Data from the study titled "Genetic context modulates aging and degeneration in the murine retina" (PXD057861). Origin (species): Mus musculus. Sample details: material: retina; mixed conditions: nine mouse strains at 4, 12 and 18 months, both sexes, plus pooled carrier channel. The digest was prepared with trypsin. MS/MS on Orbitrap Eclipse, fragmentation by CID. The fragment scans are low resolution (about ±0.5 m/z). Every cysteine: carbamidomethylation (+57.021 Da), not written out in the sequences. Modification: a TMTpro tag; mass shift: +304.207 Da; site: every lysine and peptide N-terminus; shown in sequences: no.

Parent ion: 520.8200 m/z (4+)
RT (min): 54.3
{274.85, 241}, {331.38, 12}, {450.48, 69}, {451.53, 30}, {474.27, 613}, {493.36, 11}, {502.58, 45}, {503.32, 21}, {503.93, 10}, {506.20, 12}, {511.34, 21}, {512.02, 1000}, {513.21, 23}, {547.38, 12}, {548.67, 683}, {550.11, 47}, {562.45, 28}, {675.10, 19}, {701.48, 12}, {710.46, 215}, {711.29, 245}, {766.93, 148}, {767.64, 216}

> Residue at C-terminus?
Lysine, i.e. K.

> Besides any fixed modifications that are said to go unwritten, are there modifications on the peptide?
No modifications to list.

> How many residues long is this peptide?
Length: 11 residues.

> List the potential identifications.
1. KAEADPQAIPK [0.99]

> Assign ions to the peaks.
274.85 (y2++) | 548.67 (y2+) | 562.45 (b5++) | 710.46 (b8++) | 766.93 (b9++)

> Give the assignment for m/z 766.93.
m/z 766.93 is b9++: the first 9 residues (KAEADPQAI), charge 2+.

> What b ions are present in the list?
b5, b8 and b9.

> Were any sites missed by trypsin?
1, located after K1.